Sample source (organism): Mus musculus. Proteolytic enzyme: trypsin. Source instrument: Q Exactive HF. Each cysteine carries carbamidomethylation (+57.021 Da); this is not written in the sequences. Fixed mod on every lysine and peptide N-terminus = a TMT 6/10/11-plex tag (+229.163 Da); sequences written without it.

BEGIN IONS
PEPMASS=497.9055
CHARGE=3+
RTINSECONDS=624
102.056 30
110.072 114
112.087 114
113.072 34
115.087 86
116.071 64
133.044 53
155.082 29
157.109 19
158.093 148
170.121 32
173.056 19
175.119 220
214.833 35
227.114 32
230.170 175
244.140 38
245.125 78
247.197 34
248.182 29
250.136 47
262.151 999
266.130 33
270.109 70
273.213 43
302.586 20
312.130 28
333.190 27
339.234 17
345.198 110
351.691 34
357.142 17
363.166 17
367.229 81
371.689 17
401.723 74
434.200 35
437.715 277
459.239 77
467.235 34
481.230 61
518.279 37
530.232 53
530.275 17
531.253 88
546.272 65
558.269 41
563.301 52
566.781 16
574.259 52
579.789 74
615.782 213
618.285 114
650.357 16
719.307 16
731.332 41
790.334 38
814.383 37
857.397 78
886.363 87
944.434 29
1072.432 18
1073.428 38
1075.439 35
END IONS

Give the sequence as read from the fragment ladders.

The precursor is at m/z 497.9055, its charge is 3+, and its neutral mass is 1490.695 Da.

Start at 19.018 (water plus a proton) and follow the y series from the C-terminus:
y1 175.119: +156.101 = R
y2 262.151: +87.032 = S
y4 434.200: +172.049 = a gap that fits D + G (order open)
y5 531.253: +97.053 = P
y6 618.285: +87.032 = S
y8 790.334: +172.049 = a gap that fits D + G (order open)
Beyond the last y ion, up to the whole peptide (MH+): 701.37 = a stretch of undetermined residues

The b ladder begins at 1.007 (a proton) and is read from the N-terminus:
b1 345.198: +344.191 = D with the terminal +229.16
b? 459.239: +114.041 = possibly N, or G + G
b? 546.272: +87.033 = S

Between the cleavages of b 546.272 and y 790.334, by the precursor mass: 156.10 = R

Sequence with mass gaps: D{114.041}SR{172.049}SP{172.049}SR.

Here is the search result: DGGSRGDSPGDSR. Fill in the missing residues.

GG weighs 114.043, for the gap of 114.041.
GD weighs 172.048, for the gap of 172.049.
GD weighs 172.048, for the gap of 172.049.
Peptide mass: 1490.691 Da (calculated).

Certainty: 99%
Fragment ions:
175.119 → y1
262.151 → y2
434.200 → y4
531.253 → y5
266.130 → y5^2+
618.285 → y6
790.334 → y8
574.259 → y12^2+
345.198 → b1
459.239 → b3
546.272 → b4
351.691 → b5^2+
437.715 → b7^2+
481.230 → b8^2+
558.269 → b10^2+
615.782 → b11^2+
157.109 → y1-H2O
158.093 → y1-NH3
244.140 → y2-H2O
245.125 → y2-NH3
371.689 → b6-NH3^2+
857.397 → b7-NH3
944.434 → b8-NH3
518.279 → a4
155.082 → internal PG
173.056 → internal GD
270.109 → internal PGD
357.142 → internal GDSP
112.087 → immonium R-NH3
230.170 → tag ion